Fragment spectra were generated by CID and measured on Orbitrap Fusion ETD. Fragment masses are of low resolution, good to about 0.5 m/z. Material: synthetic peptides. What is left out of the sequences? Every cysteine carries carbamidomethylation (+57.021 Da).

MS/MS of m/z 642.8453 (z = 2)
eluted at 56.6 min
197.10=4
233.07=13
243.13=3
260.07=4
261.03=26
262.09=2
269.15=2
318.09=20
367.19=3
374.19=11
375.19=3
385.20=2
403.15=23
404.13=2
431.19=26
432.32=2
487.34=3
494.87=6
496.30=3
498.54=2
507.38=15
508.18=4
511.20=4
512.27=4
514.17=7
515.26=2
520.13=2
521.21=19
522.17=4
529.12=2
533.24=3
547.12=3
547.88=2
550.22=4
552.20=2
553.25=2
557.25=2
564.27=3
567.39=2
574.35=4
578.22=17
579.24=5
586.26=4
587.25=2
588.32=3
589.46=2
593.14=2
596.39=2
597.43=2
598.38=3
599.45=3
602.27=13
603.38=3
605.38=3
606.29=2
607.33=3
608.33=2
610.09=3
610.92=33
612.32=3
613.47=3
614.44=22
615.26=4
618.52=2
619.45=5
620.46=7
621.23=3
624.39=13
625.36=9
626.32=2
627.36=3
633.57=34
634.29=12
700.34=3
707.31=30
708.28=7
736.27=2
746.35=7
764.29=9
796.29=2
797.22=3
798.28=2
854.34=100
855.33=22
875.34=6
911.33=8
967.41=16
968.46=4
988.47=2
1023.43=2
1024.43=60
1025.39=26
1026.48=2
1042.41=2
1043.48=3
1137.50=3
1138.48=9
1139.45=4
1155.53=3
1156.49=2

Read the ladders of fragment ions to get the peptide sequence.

Precursor at m/z 642.8453 and 2+, hence neutral mass 1283.676 Da.

With water plus a proton (19.018) as the starting point, the y ladder from the C-terminus reads:
y2 260.07: +241.05 = possibly K/Q + L/I
y3 374.19: +114.12 = N
y4 521.21: +147.02 = F
y5 707.31: +186.10 = W
y6 854.34: +147.03 = F
y7 967.41: +113.07 = L/I
y8 1024.43: +57.02 = G
y9 1137.50: +113.07 = L/I
MH+ exceeds the last y ion by 147.18, corresponding to a gap consistent with F, or M(+15.99)

The b-ion series, read from the N-terminus, with a start of 1.007 (one proton):
b2 261.03: +260.02 = possibly E + M, or F + L/I, or L/I + M(+15.99), or P + Y
b3 318.09: +57.06 = G
b4 431.19: +113.10 = L/I
b5 578.22: +147.03 = F
b6 764.29: +186.07 = W
b7 911.33: +147.04 = F
b9 1138.48: +227.15 = possibly A + R, or K/Q + V, or L/I + N
The last b ion falls 128.19 short of MH+ minus water, which corresponds to K/Q

Across the two ladders, b 1138.48 to the complement of y 260.07: 112.86 = L/I

Combined: <gap 147.18>LGLFWFNL(K/Q). These steps give only the mass of each gap. Leu and Ile weigh the same, so both are written L.

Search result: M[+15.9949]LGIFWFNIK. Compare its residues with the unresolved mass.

147.18 Da is M[+15.9949], whose residues add up to 147.035.
Whole peptide: calculated 1283.674 Da, measured 1283.676.

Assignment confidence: 0.99
Fragment ions: 260.07 [y2] | 374.19 [y3] | 521.21 [y4] | 707.31 [y5] | 854.34 [y6] | 967.41 [y7] | 1024.43 [y8] | 1137.50 [y9] | 261.03 [b2] | 318.09 [b3] | 431.19 [b4] | 578.22 [b5] | 764.29 [b6] | 911.33 [b7] | 1138.48 [b9] | 746.35 [b6-H2O] | 233.07 [a2] | 403.15 [a4] | 550.22 [a5] | 736.27 [a6] | 633.57 [precursor-H2O 2+] | 375.19 [y3 13C] | 432.32 [b4 13C] | 522.17 [y4 13C] | 579.24 [b5 13C] | 708.28 [y5 13C] | 855.33 [y6 13C] | 968.46 [y7 13C] | 1139.45 [b9 13C]